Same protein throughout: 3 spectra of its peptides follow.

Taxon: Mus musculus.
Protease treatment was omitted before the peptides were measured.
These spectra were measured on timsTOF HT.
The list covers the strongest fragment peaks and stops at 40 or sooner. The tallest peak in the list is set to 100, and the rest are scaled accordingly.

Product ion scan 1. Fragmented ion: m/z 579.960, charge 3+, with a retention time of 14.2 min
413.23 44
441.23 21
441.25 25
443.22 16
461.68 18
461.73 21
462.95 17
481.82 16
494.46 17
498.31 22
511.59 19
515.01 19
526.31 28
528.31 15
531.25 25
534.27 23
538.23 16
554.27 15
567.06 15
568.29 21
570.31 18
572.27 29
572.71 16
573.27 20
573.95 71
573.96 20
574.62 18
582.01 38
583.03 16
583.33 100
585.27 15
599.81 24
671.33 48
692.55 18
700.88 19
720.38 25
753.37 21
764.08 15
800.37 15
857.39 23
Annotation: y4 (443.22), y5 +E (572.27), y6 +V (671.33), y7 +E (800.37), y8 +G (857.39), b3 +RQQ (413.23), b4 +L (526.31), b5 +G (583.33), b8²⁺ +PNS (441.23), b10²⁺ +GE (534.27), prec-H2O³⁺ (573.95)
Shortlist:
* RQQLGPNSGEVESHLS: secure

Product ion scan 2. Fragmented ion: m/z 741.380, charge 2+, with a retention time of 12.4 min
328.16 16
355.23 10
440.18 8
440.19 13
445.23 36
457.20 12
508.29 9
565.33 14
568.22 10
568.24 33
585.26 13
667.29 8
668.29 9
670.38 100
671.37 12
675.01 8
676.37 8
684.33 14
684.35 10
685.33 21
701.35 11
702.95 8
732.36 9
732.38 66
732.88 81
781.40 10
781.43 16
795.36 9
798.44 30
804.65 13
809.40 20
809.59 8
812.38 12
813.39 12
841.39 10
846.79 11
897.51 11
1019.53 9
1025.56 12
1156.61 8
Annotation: y4 (445.23), y6 +PK (670.38), y7 +Q (798.44), y8 +V (897.51), y9 +Q (1025.56), b3 +QAQ (328.16), b4 +E (457.20), b5 +Q (585.26), b6 +V (684.33), b7 +Q (812.38), y7-NH3 (781.40), b4-NH3 (440.18), b5-NH3 (568.24), b7-NH3 (795.36), b9-H2O (1019.53), prec-H2O²⁺ (732.38), prec-NH3²⁺ (732.88), b7 13C (813.39)
Shortlist:
* QAQEQVQPKPLES: secure

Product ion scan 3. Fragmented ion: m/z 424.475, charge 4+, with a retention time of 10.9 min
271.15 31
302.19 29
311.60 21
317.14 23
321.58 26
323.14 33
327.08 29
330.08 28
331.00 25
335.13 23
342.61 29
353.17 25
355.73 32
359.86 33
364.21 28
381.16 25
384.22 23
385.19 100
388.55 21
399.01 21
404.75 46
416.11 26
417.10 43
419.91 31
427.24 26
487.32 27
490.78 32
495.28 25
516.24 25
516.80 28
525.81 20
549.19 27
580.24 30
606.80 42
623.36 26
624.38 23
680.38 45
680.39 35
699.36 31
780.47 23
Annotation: y5 (623.36), y6 +G (680.39), y7²⁺ +K (404.75), y9²⁺ +EL (525.81), b2 +NR (271.15), b3 +N (385.19), b4 +M (516.24), b5²⁺ +E (323.14), y9-H2O²⁺ (516.80)
Shortlist:
* NRNMEELKGHLTPR: secure

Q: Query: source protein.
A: Apolipoprotein A-IV (Apoa4, P06728).

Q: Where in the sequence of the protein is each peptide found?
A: NRNMEELKGHLTPR (191-204), RQQLGPNSGEVESHLS (326-341), QAQEQVQPKPLES (383-395).

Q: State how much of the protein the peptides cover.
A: Sequence coverage is 11% (43 of 395 residues).